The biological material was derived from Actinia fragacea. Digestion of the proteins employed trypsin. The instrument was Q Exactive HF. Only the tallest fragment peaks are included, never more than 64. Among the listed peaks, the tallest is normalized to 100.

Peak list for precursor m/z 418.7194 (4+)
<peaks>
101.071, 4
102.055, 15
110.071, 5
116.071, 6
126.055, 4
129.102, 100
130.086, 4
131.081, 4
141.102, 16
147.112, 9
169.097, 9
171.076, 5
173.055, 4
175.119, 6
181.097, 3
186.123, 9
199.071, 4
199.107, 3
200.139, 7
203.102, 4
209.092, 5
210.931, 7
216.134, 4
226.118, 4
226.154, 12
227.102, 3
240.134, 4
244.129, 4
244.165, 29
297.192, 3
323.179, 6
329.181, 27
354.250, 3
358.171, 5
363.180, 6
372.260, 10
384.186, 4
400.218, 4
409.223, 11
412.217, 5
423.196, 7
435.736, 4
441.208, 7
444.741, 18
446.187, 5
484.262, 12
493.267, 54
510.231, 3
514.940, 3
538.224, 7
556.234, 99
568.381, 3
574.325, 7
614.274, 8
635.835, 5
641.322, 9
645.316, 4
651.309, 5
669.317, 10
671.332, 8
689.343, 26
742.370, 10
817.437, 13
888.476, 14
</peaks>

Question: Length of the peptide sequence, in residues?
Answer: The peptide is 16 residues long.

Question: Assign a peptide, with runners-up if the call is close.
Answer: ESGKGDLPAKDSDKPK
Posterior probability: 99%

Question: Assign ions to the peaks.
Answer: 102.055 -> a1, 129.102 -> y1-H2O, 130.086 -> y1-NH3, 141.102 -> int PA-CO, 147.112 -> y1, 169.097 -> int PA, 173.055 -> int GD, 186.123 -> int GK, 199.071 -> b2-H2O, 200.139 -> int AK, 216.134 -> int KD-CO, 226.154 -> y2-H2O, 244.129 -> int KD, 244.165 -> y2, 297.192 -> int PAK, 329.181 -> y9^3+, 354.250 -> y3-H2O, 358.171 -> int GKGD, 372.260 -> y3, 384.186 -> b4-H2O, 400.218 -> y7-H2O^2+, 409.223 -> y7^2+, 412.217 -> int PAKD, 435.736 -> y8-H2O^2+, 441.208 -> b5-H2O, 444.741 -> y8^2+, 446.187 -> int KDSD, 484.262 -> y9-H2O^2+, 493.267 -> y9^2+, 514.940 -> y15^3+, 556.234 -> b6-H2O, 614.274 -> int PAKDSD, 635.835 -> y12^2+, 669.317 -> b7-H2O, 671.332 -> y6-H2O, 689.343 -> y6, 817.437 -> y7, 888.476 -> y8

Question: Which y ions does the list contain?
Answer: y1, y2, y3, y6, y7, y8, y9, y12 and y15.

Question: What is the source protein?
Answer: High mobility group protein B1-like isoform X1 (LOC116287348, A0A6P8HBL0, Actinia tenebrosa), residues 131 to 146.